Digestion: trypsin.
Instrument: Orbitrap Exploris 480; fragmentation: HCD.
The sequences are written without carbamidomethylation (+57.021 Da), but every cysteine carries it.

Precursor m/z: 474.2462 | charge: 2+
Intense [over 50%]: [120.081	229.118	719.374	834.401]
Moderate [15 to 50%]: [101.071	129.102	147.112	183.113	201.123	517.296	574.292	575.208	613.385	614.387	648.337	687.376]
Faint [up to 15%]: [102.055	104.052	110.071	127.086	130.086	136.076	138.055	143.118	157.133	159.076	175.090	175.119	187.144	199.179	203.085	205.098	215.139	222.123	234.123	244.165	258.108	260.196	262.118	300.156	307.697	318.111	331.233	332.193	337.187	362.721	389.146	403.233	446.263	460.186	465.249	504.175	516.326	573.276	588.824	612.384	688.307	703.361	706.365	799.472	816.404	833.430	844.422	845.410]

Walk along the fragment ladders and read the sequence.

Precursor m/z = 474.2462, charge = 2+, neutral mass = 946.478 Da.

y ions read from the C-terminal end; the starting point is water plus a proton (19.018):
y1 147.112: +128.094 = K
y2 260.196: +113.084 = L/I
y3 331.233: +71.037 = A
y4 446.263: +115.030 = D
y5 517.296: +71.033 = A
y6 648.337: +131.041 = M
y7 719.374: +71.037 = A
y8 834.401: +115.027 = D
End of the y ladder to MH+: 113.08 = L/I

b series, reading in from the N-terminus, initial value a proton (1.007):
b2 229.118: +228.111 = possibly D + L/I, or E + V, or M + P (order not shown)
b3 300.156: +71.038 = A

The match is IDAMADAIK (calculated mass 946.479 Da). Note that the steps do not separate L from I.

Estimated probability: 0.99
Fragment ions: 834.401 y8, 719.374 y7, 229.118 b2, 201.123 a2, 129.102 y1-H2O, 517.296 y5, 147.112 y1, 648.337 y6, 300.156 b3, 331.233 y3, 260.196 y2, 389.146 int. DAMA, 104.052 M immonium, 446.263 y4, 130.086 y1-NH3, 318.111 int. DAM, 175.090 int. AM-CO, 258.108 int. ADA, 203.085 int. AM